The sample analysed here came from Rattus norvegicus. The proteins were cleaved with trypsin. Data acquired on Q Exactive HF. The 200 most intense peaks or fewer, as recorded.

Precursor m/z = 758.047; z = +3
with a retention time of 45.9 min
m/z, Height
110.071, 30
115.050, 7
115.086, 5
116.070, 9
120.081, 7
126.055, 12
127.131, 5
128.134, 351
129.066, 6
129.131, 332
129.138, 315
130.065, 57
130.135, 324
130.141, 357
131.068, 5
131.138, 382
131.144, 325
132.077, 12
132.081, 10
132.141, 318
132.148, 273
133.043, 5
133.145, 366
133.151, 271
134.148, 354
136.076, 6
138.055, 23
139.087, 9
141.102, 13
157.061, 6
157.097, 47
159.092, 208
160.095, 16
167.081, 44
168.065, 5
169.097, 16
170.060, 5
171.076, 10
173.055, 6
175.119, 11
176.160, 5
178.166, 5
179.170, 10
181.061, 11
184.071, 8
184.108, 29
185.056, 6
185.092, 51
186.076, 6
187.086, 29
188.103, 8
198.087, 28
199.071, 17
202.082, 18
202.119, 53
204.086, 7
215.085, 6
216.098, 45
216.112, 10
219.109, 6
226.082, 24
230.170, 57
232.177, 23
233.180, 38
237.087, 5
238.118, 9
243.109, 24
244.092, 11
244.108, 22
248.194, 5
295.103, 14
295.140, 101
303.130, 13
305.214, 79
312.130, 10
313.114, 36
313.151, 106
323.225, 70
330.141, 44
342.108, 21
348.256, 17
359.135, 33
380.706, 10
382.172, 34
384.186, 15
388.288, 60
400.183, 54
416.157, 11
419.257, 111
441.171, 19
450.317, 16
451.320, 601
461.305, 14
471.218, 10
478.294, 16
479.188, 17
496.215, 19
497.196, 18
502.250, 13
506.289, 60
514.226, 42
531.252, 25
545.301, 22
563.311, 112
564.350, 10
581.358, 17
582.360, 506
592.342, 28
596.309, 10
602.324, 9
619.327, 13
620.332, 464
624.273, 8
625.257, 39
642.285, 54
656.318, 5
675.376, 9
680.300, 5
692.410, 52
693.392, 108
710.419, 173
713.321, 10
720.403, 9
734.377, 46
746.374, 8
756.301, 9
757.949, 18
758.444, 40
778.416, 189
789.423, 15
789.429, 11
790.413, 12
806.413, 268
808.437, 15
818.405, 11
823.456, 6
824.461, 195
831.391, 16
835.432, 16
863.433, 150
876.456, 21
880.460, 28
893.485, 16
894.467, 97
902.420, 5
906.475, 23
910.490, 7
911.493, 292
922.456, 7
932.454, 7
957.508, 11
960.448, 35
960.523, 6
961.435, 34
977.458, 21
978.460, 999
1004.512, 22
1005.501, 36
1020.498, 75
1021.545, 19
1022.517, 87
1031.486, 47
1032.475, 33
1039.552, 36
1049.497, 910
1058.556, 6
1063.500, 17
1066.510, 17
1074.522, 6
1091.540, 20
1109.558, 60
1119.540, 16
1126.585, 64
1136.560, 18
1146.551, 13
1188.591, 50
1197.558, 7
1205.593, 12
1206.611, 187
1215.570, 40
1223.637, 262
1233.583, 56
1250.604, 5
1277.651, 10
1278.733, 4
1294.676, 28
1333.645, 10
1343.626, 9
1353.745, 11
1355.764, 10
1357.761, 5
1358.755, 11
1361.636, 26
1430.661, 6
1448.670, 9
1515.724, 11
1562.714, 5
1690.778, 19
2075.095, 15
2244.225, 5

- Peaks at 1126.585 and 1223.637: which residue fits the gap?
  The separation is 97.052, consistent with proline (P) at residue mass 97.053.

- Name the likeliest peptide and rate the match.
  (+304.21)-NSGGWGDAPSQSNQMK(+304.21) (0.99)

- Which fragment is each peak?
  - int. GG, 115.050
- tag reporter, 127.131
- tag reporter, 128.134
- tag reporter, 129.131
- tag reporter, 129.138
- tag reporter, 130.135
- tag reporter, 130.141
- tag reporter, 131.138
- tag reporter, 131.144
- tag reporter, 132.141
- tag reporter, 132.148
- tag reporter, 133.145
- tag reporter, 133.151
- tag reporter, 134.148
- int. AP-CO, 141.102
- int. PS-CO, 157.097
- W immonium, 159.092
- W immonium iso1, 160.095
- int. PS-H2O, 167.081
- int. AP, 169.097
- int. GD, 173.055
- int. SN-H2O, 184.071
- int. PS, 185.092
- int. SQ-CO, 188.103
- int. SQ-H2O, 198.087
- int. SN, 202.082
- int. SQ, 216.098
- int. GW-CO, 216.112
- int. NQ, 243.109
- int. GDA, 244.092
- int. GW, 244.108
- int. PSQ-H2O, 295.140
- int. SQS, 303.130
- intact tag, 305.214
- int. QSN-H2O, 312.130
- int. PSQ, 313.151
- int. QSN, 330.141
- int. WGD, 359.135
- int. APSQ, 384.186
- int. PSQS, 400.183
- int. GWGD, 416.157
- b1, 419.257
- y1, 451.320
- a2, 478.294
- b2, 506.289
- int. PSQSN, 514.226
- b3-H2O, 545.301
- b3, 563.311
- y2-H2O, 564.350
- y2, 582.360
- b4-H2O, 602.324
- b4, 620.332
- int. PSQSNQ, 642.285
- y3-H2O, 692.410
- y3-NH3, 693.392
- y3, 710.419
- a5, 778.416
- b5, 806.413
- y4, 824.461
- a6, 835.432
- b6, 863.433
- y5-H2O, 893.485
- y5-NH3, 894.467
- y5, 911.493
- b7-H2O, 960.448
- b7-NH3, 961.435
- b7, 978.460
- y6-H2O, 1021.545
- y6-NH3, 1022.517
- b8-H2O, 1031.486
- b8-NH3, 1032.475
- y6, 1039.552
- b8, 1049.497
- y7-NH3, 1109.558
- y7, 1126.585
- precursor^2, 1136.560
- b9, 1146.551
- a10, 1205.593
- y8-NH3, 1206.611
- b10-H2O, 1215.570
- y8, 1223.637
- b10, 1233.583
- y9-NH3, 1277.651
- y9, 1294.676
- a11, 1333.645
- b11-H2O, 1343.626
- b11, 1361.636
- b12-H2O, 1430.661
- b12, 1448.670
- b13, 1562.714
- b14, 1690.778

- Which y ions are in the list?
  y1, y2, y3, y4, y5, y6, y7, y8 and y9.

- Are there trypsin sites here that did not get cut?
  No site was missed.

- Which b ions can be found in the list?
  b1, b2, b3, b4, b5, b6, b7, b8, b9, b10, b11, b12, b13 and b14.

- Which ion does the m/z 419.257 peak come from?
  Assignment for m/z 419.257: b1, i.e. the first residue (N), charge 1+.